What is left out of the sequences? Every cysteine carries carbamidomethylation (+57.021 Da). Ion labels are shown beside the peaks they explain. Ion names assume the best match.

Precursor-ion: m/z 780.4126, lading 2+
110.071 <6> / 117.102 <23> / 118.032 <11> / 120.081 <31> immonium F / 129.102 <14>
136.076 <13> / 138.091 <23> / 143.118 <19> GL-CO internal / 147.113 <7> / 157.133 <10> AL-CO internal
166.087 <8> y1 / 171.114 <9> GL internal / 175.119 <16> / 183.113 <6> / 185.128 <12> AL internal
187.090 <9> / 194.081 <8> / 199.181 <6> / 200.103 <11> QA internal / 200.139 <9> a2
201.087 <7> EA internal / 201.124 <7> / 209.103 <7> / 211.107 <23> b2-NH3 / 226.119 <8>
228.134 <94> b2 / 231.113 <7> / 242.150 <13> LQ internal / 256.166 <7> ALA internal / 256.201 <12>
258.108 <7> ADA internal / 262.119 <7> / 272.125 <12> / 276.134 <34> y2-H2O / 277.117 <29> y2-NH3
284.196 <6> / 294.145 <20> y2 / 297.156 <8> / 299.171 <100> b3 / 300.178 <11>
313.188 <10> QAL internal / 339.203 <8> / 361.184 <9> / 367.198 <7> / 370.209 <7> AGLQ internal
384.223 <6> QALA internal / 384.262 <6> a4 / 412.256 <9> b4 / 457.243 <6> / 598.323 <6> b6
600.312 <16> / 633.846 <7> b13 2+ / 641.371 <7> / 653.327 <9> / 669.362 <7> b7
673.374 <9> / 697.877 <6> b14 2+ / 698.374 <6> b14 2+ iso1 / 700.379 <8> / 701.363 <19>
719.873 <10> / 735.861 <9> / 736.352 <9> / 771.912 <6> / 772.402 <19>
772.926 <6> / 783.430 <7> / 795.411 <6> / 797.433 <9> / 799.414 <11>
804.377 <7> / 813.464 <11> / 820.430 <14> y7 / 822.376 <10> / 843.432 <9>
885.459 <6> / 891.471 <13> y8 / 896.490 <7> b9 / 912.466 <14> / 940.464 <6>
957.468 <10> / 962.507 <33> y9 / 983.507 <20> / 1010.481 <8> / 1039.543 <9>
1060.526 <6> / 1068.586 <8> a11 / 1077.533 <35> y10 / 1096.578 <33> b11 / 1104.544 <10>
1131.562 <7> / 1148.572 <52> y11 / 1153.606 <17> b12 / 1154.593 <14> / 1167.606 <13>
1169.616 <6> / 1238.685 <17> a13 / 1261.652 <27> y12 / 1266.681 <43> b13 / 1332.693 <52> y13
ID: VQALADAAREAGLQF, confident
Chemical formula: C68H110N20O22
Mass error: +0.2 ppm
Matched intensity: 60%
Neutral mass: 1558.811 Da

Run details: Recorded for this sample: method: data-dependent acquisition. The peptides result from digestion with trypsin. Fragmentation was carried out by HCD.